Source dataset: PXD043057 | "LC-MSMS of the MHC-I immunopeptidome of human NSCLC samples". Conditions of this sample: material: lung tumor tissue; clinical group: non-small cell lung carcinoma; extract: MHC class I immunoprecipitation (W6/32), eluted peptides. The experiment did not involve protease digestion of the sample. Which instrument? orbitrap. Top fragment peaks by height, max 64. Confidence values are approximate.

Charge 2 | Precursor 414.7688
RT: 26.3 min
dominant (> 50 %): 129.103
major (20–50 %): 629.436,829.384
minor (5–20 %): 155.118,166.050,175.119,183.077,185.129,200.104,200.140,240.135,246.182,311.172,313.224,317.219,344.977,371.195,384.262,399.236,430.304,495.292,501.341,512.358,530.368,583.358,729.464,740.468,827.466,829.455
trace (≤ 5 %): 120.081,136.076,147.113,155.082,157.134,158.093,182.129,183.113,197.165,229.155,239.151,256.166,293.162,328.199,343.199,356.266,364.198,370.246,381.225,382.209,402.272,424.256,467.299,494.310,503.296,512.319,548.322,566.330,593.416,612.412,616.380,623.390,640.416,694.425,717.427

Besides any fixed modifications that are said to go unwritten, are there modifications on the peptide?
No.

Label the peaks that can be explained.
- y2+, 246.182
- y3+, 317.219
- y4+, 430.304
- y5+, 501.341
- y6+, 629.436
- b2+, 200.104
- b3+, 328.199
- b4+, 399.236
- b5+, 512.319
- b6+, 583.358
- y2-NH3+, 229.155
- y6-NH3+, 612.412
- y7-NH3+, 740.468
- b2-NH3+, 183.077
- b3-NH3+, 311.172
- b4-H2O+, 381.225
- b4-NH3+, 382.209
- b5-H2O+, 494.310
- b5-NH3+, 495.292
- b6-NH3+, 566.330
- b7-NH3+, 694.425
- int(ALA), 256.166
- int(KAL), 313.224
- int(KALA), 384.262

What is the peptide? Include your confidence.
AQKALAKV
Certainty: near certain, 99%
Next best: none close

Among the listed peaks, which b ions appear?
b2, b3, b4, b5 and b6.

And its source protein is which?
Ribonuclease H2 subunit B (RNASEH2B, Q5TBB1), residues 282 to 289.